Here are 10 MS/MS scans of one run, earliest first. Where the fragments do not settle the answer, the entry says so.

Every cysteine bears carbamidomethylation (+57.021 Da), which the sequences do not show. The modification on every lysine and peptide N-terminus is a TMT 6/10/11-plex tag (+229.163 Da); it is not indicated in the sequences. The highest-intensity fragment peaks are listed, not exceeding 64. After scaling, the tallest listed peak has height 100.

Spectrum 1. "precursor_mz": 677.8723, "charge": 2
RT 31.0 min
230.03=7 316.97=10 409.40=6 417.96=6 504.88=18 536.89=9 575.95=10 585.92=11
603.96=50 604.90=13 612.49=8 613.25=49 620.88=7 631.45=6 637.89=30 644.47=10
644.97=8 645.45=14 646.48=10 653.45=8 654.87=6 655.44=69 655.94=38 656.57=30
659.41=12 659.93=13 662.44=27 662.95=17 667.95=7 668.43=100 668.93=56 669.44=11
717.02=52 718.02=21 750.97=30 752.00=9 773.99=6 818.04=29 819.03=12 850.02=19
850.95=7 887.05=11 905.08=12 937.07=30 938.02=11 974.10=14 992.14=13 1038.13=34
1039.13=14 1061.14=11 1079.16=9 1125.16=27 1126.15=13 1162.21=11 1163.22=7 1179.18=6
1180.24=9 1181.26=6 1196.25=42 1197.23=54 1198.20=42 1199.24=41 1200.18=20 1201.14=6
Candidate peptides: {"STSVITSSSTR": 0.99}
Mass error: -0.2 ppm | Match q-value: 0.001 | Precursor neutral mass: 1353.730 Da | Residues the ladder does not order: none
Peak assignments: 316.97 b1, 417.96 b2, 504.88 b3, 536.89 y5, 575.95 a4, 585.92 b4-H2O, 603.96 b4, 604.90 b4+i, 620.88 y6-NH3, 637.89 y6, 668.43 precursor-H2O^2, 717.02 b5, 718.02 b5+i, 750.97 y7, 752.00 y7+i, 818.04 b6, 819.03 b6+i, 850.02 y8, 850.95 y8+i, 887.05 b7-H2O, 905.08 b7, 937.07 y9, 938.02 y9+i, 974.10 b8-H2O, 992.14 b8, 1038.13 y10, 1039.13 y10+i, 1061.14 b9-H2O, 1079.16 b9, 1162.21 b10-H2O, 1163.22 b10-H2O+i, 1180.24 b10, 1181.26 b10+i

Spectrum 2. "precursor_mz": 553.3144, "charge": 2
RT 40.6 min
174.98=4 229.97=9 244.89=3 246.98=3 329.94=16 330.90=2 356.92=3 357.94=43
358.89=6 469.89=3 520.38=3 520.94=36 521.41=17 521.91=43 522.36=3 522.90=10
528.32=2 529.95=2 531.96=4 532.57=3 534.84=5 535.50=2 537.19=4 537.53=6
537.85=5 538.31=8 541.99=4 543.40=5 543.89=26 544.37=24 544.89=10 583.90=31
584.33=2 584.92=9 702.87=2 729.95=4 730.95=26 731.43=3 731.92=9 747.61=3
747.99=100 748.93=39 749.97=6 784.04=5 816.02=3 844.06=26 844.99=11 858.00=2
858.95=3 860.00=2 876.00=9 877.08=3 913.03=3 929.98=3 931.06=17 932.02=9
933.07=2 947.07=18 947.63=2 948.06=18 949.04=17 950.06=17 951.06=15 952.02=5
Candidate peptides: {"QPQ(deam)FISR": 0.80, "none of these": 0.20}
Precursor neutral mass: 1104.614 Da
Peak assignments: 329.94 a1, 356.92 y3-H2O, 357.94 b1, 358.89 b1+i, 521.91 y4, 543.89 precursor-H2O^2, 583.90 b3, 729.95 y6-H2O, 730.95 b4, 747.99 y6, 748.93 y6+i, 844.06 b5, 844.99 b5+i, 913.03 b6-H2O, 931.06 b6, 932.02 b6+i

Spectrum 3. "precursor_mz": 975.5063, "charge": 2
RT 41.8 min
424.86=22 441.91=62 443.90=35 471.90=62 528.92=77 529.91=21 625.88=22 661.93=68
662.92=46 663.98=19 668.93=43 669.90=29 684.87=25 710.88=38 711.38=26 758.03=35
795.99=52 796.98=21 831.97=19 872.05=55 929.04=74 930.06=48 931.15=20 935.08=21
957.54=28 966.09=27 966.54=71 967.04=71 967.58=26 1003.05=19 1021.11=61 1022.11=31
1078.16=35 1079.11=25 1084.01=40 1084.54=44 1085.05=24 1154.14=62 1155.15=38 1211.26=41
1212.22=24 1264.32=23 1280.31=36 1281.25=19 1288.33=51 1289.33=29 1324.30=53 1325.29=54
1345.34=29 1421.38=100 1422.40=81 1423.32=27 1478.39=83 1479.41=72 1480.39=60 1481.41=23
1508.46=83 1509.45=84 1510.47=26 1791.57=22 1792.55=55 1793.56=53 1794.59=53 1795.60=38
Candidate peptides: {"GGQGPP(ox)GPQGPIGYP(ox)GPR": 0.70, "none of these": 0.30}
Precursor neutral mass: 1948.998 Da
Peak assignments: 424.86 y4-NH3, 441.91 y4, 443.90 a3, 471.90 b3, 528.92 b4, 529.91 b4+i, 625.88 b5, 661.93 y6, 711.38 y14^2, 795.99 b7, 796.98 b7+i, 831.97 y17^2, 872.05 y8, 929.04 y9, 930.06 y9+i, 966.54 precursor-H2O^2, 1021.11 b9, 1022.11 b9+i, 1078.16 b10, 1079.11 b10+i, 1154.14 y11, 1155.15 y11+i, 1211.26 y12, 1212.22 y12+i, 1288.33 b12, 1289.33 b12+i, 1324.30 y13, 1325.29 y13+i, 1345.34 b13, 1421.38 y14, 1422.40 y14+i, 1478.39 y15, 1479.41 y15+i, 1508.46 b14, 1509.45 b14+i

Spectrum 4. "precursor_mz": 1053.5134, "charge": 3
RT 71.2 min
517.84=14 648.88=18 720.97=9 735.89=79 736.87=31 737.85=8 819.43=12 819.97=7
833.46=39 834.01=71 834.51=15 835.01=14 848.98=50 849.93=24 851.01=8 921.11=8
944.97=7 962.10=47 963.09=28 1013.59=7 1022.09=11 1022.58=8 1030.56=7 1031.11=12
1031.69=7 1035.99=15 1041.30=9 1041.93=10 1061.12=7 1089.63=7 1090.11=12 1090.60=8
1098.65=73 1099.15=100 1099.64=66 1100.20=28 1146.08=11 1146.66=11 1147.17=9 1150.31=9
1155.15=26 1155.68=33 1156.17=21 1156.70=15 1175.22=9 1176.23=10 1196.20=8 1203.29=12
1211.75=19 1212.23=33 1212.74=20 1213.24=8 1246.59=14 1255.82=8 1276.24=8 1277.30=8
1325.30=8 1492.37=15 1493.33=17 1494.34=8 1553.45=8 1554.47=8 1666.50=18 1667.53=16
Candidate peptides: {"YQAELSQM(ox)QTQISETNVILSMDNNR": 0.99}
Mass error: -1.2 ppm | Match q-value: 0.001 | Precursor neutral mass: 3157.518 Da | Residues the ladder does not order: Y1-E4, L5-S6, Q7-M8, Q9-Q11, S13-E14, D22-R25
Peak assignments: 517.84 y4, 648.88 y5, 720.97 b4, 735.89 y6, 736.87 y6+i, 833.46 b12^2, 848.98 y7, 849.93 y7+i, 921.11 b6, 944.97 y8-NH3, 962.10 y8, 963.09 y8+i, 1031.11 b7-H2O, 1061.12 y9, 1089.63 b17-H2O^2, 1099.15 b17^2, 1155.68 b18^2, 1175.22 y10, 1196.20 b8, 1212.23 b19^2, 1255.82 b20^2, 1276.24 y11, 1492.37 y13 or b24^2, 1553.45 b11, 1554.47 b11+i, 1666.50 b12, 1667.53 b12+i

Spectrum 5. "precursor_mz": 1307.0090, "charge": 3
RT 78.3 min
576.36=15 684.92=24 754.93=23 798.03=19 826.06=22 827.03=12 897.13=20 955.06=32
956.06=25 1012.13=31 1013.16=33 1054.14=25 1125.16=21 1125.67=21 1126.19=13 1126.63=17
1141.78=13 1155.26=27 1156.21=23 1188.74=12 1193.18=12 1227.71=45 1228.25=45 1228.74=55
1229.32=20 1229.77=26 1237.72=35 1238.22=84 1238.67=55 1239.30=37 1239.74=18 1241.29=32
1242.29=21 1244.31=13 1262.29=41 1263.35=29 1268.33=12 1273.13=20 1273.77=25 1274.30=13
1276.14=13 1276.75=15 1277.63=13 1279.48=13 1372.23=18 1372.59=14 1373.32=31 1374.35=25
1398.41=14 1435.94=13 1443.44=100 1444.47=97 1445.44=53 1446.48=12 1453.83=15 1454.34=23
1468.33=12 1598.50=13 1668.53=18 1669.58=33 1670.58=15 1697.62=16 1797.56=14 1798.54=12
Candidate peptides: {"QVEVIVDTGAMAPGAPQVQAEEAELTVEAGHTATLR isolated at M+1": 0.80, "none of these": 0.20}
Precursor neutral mass: 3918.005 Da (M+1 peak)
Peak assignments: 684.92 b4, 754.93 y7, 798.03 b5, 826.06 y8, 827.03 y8+i, 897.13 b6, 955.06 y9, 956.06 y9+i, 1012.13 b7, 1013.16 y19^2, 1054.14 y10, 1125.16 y21^2, 1155.26 y11, 1156.21 y11+i, 1238.22 y24^2, 1241.29 b10, 1242.29 b10+i, 1268.33 y12, 1273.77 y25^2, 1443.44 b12, 1444.47 b12+i, 1453.83 y29^2, 1468.33 y14, 1668.53 b15, 1797.56 y17, 1798.54 y17+i

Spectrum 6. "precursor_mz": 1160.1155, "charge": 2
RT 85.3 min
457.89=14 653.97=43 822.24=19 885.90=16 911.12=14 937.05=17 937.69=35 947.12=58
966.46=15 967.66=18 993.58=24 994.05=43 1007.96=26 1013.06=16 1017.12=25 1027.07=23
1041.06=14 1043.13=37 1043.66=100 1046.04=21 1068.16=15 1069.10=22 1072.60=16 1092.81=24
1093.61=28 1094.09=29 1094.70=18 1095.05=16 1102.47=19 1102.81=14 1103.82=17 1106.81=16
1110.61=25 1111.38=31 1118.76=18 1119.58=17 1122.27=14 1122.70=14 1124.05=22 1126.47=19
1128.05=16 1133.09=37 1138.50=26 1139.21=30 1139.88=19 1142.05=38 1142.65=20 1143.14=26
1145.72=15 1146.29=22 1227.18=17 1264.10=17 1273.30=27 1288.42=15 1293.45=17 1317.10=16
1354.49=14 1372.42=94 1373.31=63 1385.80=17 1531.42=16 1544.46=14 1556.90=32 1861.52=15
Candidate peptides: {"EVPVASGSGFIVSEDGLIVTN": 0.55, "none of these": 0.45}
Precursor neutral mass: 2318.216 Da
Peak assignments: 457.89 b2, 653.97 b4, 947.12 y9, 1013.06 b9, 1046.04 y10, 1273.30 b11, 1288.42 y12-H2O, 1354.49 b12-H2O, 1372.42 b12, 1373.31 b12+i, 1861.52 y19

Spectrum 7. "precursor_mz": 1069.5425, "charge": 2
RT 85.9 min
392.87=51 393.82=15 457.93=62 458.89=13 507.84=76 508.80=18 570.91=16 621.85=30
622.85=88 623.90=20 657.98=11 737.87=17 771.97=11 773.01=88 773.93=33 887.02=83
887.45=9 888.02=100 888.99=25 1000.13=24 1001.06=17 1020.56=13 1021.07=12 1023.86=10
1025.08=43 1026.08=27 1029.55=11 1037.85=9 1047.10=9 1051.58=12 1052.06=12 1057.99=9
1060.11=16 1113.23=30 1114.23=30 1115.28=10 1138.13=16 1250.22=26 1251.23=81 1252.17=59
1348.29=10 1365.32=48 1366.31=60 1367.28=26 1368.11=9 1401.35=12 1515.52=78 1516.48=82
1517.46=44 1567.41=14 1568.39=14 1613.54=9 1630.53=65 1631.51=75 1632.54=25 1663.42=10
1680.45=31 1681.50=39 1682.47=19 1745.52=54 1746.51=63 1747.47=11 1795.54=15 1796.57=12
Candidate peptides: {"IDLSN(deam)NLISSIDN(deam)DAFR": 0.80, "IDLSNN(deam)LISSIDN(deam)DAFR": 0.15}
Precursor neutral mass: 2137.070 Da
Peak assignments for the leading candidate: 392.87 y3, 393.82 y3+i, 457.93 b2, 458.89 b2+i, 507.84 y4, 508.80 y4+i, 570.91 b3, 622.85 y5, 623.90 y5+i, 657.98 b4, 737.87 y6, 773.01 b5, 773.93 b5+i, 887.02 b6, 1000.13 b7, 1001.06 b7+i, 1025.08 y9, 1026.08 y9+i, 1060.11 precursor-H2O^2, 1113.23 b8, 1138.13 y10, 1251.23 y11, 1252.17 y11+i, 1348.29 y12-NH3, 1365.32 y12, 1515.52 b12, 1516.48 b12+i, 1567.41 y14, 1568.39 y14+i, 1613.54 b13-NH3, 1630.53 b13, 1631.51 b13+i, 1663.42 y15-NH3, 1680.45 y15, 1681.50 y15+i, 1745.52 b14, 1746.51 b14+i, 1795.54 y16, 1796.57 y16+i

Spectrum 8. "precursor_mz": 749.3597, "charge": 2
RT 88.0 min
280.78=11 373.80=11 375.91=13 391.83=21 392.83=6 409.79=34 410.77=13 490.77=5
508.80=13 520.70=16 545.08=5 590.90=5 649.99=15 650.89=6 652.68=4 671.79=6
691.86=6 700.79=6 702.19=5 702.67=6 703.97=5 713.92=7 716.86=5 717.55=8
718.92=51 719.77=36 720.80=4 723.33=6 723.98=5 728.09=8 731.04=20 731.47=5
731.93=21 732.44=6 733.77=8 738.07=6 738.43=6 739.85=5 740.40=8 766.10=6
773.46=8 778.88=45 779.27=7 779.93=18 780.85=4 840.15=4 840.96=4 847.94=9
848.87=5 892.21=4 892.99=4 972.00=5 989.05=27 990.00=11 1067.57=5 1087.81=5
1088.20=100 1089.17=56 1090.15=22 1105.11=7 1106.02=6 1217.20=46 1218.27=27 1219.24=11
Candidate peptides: {"SWFEPLVEDM(ox)": 0.90}
Mass error: -0.8 ppm | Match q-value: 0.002 | Precursor neutral mass: 1496.705 Da | Residues the ladder does not order: S1-F3, P5-L6, D9-M10
Peak assignments: 280.78 y2, 391.83 y3-H2O, 392.83 y3-H2O+i, 409.79 y3, 410.77 y3+i, 490.77 y4-H2O, 508.80 y4, 649.99 b3, 650.89 b3+i, 718.92 y6, 847.94 y7, 848.87 y7+i, 989.05 b6, 990.00 b6+i, 1088.20 b7, 1089.17 b7+i, 1217.20 b8, 1218.27 b8+i

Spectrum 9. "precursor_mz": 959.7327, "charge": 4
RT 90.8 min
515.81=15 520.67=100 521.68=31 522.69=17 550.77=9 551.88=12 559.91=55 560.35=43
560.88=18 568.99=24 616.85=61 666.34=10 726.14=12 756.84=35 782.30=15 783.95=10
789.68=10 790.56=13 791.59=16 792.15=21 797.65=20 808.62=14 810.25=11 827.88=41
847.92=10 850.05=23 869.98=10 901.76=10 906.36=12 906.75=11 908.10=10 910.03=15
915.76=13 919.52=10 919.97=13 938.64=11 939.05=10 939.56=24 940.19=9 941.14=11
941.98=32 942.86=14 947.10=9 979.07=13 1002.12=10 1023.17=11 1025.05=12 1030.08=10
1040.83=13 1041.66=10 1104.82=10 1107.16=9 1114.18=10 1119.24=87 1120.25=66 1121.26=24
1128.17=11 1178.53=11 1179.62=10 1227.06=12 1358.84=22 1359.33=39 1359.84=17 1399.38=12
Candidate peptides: {"ATVYSVEQDN(deam)DLELADAYYLGGVPPDQLPPSLR": 0.25, "ATVYSVEQ(deam)DNDLELADAYYLGGVPPDQLPPSLR": 0.10, "none of these": 0.65}
Precursor neutral mass: 3834.902 Da
Peak assignments for the leading candidate: 559.91 y10^2, 568.99 y5, 792.15 y7-H2O, 810.25 y7, 850.05 b6, 979.07 b7 or y18^2, 1107.16 b8, 1114.18 b18^2, 1119.24 y10, 1120.25 y10+i, 1359.33 b23^2

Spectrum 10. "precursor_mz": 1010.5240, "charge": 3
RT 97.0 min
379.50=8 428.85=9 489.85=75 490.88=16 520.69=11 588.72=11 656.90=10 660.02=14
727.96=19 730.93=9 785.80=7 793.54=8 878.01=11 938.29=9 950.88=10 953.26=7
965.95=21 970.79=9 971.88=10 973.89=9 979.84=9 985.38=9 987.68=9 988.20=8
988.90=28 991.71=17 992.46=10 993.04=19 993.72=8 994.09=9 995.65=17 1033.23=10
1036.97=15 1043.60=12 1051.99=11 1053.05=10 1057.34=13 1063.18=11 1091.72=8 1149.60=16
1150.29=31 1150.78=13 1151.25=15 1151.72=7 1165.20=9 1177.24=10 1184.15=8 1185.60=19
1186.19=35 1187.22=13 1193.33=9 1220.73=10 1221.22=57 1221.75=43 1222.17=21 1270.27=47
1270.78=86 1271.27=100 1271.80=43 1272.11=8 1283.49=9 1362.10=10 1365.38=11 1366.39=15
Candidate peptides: {"QLGEAGPAVLSIDEDIGEQFAAVSLDR": 0.65, "none of these": 0.35}
Precursor neutral mass: 3028.550 Da
Peak assignments: 489.85 y4, 490.88 y4+i, 656.90 b4, 660.02 y6, 727.96 b5, 730.93 y7, 878.01 y8, 953.26 b8, 988.20 y9-H2O, 1150.29 b20^2, 1165.20 b10, 1185.60 b21^2, 1221.22 b22^2, 1270.78 b23^2, 1365.38 b12

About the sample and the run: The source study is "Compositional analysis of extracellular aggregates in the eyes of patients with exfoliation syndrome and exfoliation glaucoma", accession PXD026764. The sample is from Homo sapiens. Lens capsule and aqueous humor from cataract surgery patients with exfoliation syndrome or exfoliation glaucoma were compared with cataract controls using TMT proteomics. The aim was to define the composition of exfoliation material and find biomarkers. Recorded for this sample: material: lens capsule; fraction: 21% acetonitrile elution step. The protease used was trypsin. Measured on Orbitrap Fusion (CID). Fragment m/z values are accurate only to about 0.5.